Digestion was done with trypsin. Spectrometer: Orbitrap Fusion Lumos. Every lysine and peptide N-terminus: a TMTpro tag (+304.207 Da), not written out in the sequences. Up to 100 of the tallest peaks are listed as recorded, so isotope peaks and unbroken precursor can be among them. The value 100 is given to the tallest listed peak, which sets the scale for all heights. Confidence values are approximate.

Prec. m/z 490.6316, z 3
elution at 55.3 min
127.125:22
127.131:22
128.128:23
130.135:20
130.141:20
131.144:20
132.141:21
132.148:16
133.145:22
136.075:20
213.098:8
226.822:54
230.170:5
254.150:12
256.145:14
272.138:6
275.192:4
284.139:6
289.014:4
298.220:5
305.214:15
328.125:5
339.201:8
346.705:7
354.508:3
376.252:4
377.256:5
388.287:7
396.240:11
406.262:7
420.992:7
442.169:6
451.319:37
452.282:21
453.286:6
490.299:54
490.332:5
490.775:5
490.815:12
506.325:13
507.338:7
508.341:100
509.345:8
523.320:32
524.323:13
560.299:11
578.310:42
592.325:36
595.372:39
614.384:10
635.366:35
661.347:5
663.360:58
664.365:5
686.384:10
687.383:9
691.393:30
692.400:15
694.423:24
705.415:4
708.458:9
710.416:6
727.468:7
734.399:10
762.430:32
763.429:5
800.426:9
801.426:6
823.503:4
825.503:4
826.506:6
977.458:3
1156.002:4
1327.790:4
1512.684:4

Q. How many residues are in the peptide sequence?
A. Residues: 9.

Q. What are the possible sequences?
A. DGTIALSGK (0.99)

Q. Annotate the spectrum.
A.
508.341	y2
578.310	b3
595.372	y3
451.319	y1
762.430	b5
691.393	b4
128.128	reporter ion
127.125	reporter ion
133.145	reporter ion
127.131	reporter ion
132.141	reporter ion
131.144	reporter ion
130.141	reporter ion
130.135	reporter ion
132.148	reporter ion
305.214	whole tag
692.400	b4 13C
560.299	b3-H2O
708.458	y4
509.345	y2 13C
763.429	b5 13C
490.332	y2-H2O

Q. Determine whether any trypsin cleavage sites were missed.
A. No missed cleavages.